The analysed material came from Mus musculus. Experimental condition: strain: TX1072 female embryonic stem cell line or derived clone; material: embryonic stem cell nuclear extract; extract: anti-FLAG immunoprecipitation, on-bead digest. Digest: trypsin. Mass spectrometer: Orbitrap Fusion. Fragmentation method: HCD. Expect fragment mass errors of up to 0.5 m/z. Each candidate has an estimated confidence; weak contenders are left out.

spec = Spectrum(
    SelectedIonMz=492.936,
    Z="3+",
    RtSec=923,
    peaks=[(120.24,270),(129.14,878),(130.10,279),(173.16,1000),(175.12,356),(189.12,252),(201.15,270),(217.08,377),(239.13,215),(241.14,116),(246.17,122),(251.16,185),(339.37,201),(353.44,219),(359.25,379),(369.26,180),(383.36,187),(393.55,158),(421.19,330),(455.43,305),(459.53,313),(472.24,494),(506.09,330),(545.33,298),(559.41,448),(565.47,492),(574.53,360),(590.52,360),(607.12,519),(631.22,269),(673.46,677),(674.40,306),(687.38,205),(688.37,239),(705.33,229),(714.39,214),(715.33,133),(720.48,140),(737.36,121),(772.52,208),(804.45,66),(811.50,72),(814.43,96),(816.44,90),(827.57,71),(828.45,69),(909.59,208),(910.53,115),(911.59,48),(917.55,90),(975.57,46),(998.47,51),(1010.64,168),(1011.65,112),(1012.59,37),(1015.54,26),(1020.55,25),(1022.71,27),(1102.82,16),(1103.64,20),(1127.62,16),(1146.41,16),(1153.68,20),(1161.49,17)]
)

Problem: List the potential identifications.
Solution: TDLHTHVNSIALR 0.99

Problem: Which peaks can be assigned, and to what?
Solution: y1 175.12; a2 189.12; b2 217.08; b6(2+) 353.44; y3 359.25; y10(3+) 383.36; y11(3+) 421.19; y8(2+) 455.43; y12(3+) or b8(2+) 459.53; y4 472.24; y9(2+) 506.09; y5 559.41; y10(2+) 574.53; y11(2+) 631.22; y6 673.46; y6 13C 674.40; y12(2+) 688.37; b6 705.33; y7 772.52; b7 804.45; y8 909.59; y8 13C 910.53; y9 1010.64; y9 13C 1011.65

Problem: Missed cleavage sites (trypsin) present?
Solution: No missed sites.

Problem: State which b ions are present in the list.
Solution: b2, b6 and b7.